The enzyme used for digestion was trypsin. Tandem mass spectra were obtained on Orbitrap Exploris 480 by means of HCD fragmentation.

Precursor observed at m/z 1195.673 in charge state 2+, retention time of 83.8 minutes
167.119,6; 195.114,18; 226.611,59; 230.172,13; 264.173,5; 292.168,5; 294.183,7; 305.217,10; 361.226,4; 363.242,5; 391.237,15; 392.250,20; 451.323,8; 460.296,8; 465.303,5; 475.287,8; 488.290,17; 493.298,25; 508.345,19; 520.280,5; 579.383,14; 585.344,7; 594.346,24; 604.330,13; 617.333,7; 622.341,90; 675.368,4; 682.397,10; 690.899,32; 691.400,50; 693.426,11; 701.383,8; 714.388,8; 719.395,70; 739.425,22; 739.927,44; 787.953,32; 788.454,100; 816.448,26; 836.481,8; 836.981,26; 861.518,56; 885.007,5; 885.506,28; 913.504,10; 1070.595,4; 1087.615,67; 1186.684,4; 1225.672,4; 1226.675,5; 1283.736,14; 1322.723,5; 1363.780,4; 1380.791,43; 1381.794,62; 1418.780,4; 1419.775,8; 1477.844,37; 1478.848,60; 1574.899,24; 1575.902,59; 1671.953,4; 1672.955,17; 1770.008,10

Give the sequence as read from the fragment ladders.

The precursor's neutral mass is 2389.331 Da, given m/z 1195.673 and charge 2+.

y series, read from the C-terminus, beginning at water plus a proton (19.018):
y1 451.323: +432.305 = K(+304.21)
y2 508.345: +57.022 = G
y3 579.383: +71.038 = A
y4 693.426: +114.043 = N
y6 861.518: +168.092 = possibly A + P (order not shown)
y8 1087.615: +226.097 = possibly E + P (order not shown)
y9 1186.684: +99.069 = V
y10 1283.736: +97.052 = P
y11 1380.791: +97.055 = P
y12 1477.844: +97.053 = P
y13 1574.899: +97.055 = P
y14 1671.953: +97.054 = P
Last y ion to MH+: 718.39 = a stretch of undetermined residues

b ions in order from the N-terminus, measured from a proton (1.007):
b1 392.250: +391.243 = S with the terminal +304.21
b2 493.298: +101.048 = T
b3 622.341: +129.043 = E
b4 719.395: +97.054 = P
b5 816.448: +97.053 = P
b6 913.504: +97.056 = P

These steps get as far as [TMTpro]-STEPPPPPPV<226.097><168.092>NAGK[TMTpro], leaving the gaps open.

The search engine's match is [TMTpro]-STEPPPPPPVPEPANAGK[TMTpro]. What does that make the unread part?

Gap 226.097 -> PE (226.095)
Gap 168.092 -> PA (168.090)
Whole peptide: calculated 2389.314 Da, measured 2389.331.

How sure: 99%
Fragment ions:
167.119: PP-CO internal
195.114: PP internal
292.168: PPP internal
294.183: PPV internal
305.217: cleaved tag
391.237: PPPV internal
392.250: b1
451.323: y1
465.303: a2
475.287: b2-H2O
488.290: PPPPV internal
493.298: b2
508.345: y2
520.280: PPVPE internal
579.383: y3
585.344: PPPPPV internal
594.346: a3
604.330: b3-H2O
617.333: PPPVPE internal
622.341: b3
690.899: y11²⁺
691.400: a4
693.426: y4
701.383: b4-H2O
719.395: b4
739.425: y12²⁺
787.953: y13²⁺
788.454: a5
816.448: b5
836.481: y14²⁺
861.518: y6
885.007: y15²⁺
885.506: a6
913.504: b6
1070.595: y8-NH3
1087.615: y8
1186.684: y9
1283.736: y10
1380.791: y11
1381.794: y11 M+1
1477.844: y12
1478.848: y12 M+1
1574.899: y13
1671.953: y14